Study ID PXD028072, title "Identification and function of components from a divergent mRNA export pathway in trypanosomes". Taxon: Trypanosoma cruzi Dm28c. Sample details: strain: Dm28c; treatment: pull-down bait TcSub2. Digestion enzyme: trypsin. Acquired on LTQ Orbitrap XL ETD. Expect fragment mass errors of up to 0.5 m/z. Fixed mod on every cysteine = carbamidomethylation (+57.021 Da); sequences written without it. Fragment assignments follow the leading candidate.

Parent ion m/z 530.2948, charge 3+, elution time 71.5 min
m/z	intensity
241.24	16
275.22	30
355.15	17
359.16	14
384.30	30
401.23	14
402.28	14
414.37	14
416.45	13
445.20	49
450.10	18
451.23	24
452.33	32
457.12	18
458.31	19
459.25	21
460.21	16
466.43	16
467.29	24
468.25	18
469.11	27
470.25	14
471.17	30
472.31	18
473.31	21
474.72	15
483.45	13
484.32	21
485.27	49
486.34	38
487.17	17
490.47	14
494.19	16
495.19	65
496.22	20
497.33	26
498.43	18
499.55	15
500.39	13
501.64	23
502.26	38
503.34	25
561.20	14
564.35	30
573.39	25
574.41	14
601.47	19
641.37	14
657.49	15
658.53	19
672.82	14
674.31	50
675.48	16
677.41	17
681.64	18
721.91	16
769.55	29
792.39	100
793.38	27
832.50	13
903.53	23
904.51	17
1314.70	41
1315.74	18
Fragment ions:
- 275.22: y2 +KQ
- 445.20: y4 +GL
- 573.39: y5 +Q
- 458.31: y9++
- 681.64: y13++
- 561.20: b5
- 674.31: b6 +I
- 832.50: b8 +SA
- 903.53: b9 +A
- 452.33: b9++
- 601.47: b12++ +LQG
- 1314.70: b13 +L
- 721.91: b14++ +K
- 675.48: b6 isotope
- 904.51: b9 isotope
- 1315.74: b13 isotope
Call: LNFADISAALQGLKQ (confidence 0.99)
Mass error: +0.3 ppm | Matched intensity: 27% | Bond coverage: 10 of 14 | Precursor neutral mass: 1587.863 Da